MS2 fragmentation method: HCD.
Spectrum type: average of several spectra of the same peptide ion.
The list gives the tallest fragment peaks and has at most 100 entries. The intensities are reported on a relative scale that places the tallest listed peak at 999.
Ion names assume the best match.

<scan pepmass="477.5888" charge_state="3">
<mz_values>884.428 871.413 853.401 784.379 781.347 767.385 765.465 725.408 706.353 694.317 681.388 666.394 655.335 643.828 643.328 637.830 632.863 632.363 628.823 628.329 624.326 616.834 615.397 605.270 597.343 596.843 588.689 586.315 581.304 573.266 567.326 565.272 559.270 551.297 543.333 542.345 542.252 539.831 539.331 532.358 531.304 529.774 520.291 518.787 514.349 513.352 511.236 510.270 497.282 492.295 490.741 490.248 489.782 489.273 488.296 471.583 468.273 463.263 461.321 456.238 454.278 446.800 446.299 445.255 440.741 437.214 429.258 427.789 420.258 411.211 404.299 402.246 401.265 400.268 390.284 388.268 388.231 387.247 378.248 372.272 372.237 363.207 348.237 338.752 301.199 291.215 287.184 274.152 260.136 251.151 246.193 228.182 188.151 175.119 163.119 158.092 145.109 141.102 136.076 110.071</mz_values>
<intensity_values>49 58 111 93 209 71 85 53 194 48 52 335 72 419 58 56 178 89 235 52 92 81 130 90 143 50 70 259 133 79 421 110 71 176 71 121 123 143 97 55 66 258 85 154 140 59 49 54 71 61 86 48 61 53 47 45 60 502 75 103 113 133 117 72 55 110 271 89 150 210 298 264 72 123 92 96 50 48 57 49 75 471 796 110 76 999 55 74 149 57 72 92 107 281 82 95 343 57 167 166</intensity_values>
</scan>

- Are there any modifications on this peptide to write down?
  Yes. Modification entry: an iTRAQ 4-plex tag on the N-terminus and an iTRAQ 4-plex tag on K6.

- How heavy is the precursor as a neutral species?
  A neutral mass of 1429.745 Da follows from (m/z − 1.00728) × 3.

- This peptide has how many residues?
  9 amino acid residues.

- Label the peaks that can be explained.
  175.119 y1 +R, 725.408 y4 +K[iTRAQ4plex]YD, 363.207 y4++, 456.238 y6++ +AD, 529.774 y7++ +F, 586.315 y8++ +I, 260.136 b1 +[iTRAQ4plex]-D, 520.291 b3 +IF, 706.353 b5 +AD, 489.782 b6++ +K[iTRAQ4plex], 628.823 b8++ +YD, 158.092 y1-NH3, 492.295 a3, 471.583 parent-H2O+++, 136.076 immonium Y, 145.109 intact tag

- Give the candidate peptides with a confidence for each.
  [iTRAQ4plex]-DIFADK[iTRAQ4plex]YDR
Certainty: secure, 99%
Also possible: none close